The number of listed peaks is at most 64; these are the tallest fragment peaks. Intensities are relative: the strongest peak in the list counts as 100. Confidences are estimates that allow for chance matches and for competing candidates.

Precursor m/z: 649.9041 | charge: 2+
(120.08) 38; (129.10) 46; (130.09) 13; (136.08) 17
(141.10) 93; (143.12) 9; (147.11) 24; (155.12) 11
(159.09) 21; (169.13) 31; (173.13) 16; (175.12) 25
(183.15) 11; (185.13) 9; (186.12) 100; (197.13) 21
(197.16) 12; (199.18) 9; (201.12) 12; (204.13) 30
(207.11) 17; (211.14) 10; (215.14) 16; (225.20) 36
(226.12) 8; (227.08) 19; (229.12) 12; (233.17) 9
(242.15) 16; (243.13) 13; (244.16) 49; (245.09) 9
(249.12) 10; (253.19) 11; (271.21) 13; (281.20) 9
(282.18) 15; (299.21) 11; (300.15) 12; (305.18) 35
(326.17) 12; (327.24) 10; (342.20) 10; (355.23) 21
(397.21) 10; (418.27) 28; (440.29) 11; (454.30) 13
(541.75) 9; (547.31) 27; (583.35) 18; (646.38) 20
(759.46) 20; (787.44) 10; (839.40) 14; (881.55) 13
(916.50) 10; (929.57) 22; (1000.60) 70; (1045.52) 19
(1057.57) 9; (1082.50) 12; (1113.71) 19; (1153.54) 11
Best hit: (+57.02)-KLAGILVELTGK
ID confidence: good, 85%
PTMs: carbamidomethylation on the N-terminus; Formula: C59H107N15O17; Precursor error: -2.5 ppm; Intensity explained: 42%; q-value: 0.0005
Explained peaks: 186.12 (b1+); 1000.60 (y10+); 129.10 (y1-H2O+); 305.18 (y3+); 204.13 (y2+); 418.27 (y4+); 547.31 (y5+); 147.11 (y1+); 929.57 (y9+); 355.23 (internal LAGI); 759.46 (y7+); 646.38 (y6+); 242.15 (internal LAG); 282.18 (b2-NH3+); 271.21 (a2+); 881.55 (b8+); 130.09 (y1-NH3+); 299.21 (b2+); 342.20 (internal LVE); 281.20 (b2-H2O+)

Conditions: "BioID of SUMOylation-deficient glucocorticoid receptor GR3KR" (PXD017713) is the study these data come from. This one is from Homo sapiens. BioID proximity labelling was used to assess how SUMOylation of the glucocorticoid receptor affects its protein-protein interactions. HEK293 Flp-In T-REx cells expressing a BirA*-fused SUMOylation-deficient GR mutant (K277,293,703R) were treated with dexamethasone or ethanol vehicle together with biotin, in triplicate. Recorded for this sample: strain: Flp-In 293 T-REx; material: cells; genotype: BirA*-GR3KR SUMOylation-deficient glucocorticoid receptor (K277,293,703R), tetracycline-inducible; treatment: dexamethasone; time: 6 h; extract: Strep-Tactin biotin pull-down. Proteins were digested with trypsin. Instrument: LTQ Orbitrap Elite, HCD.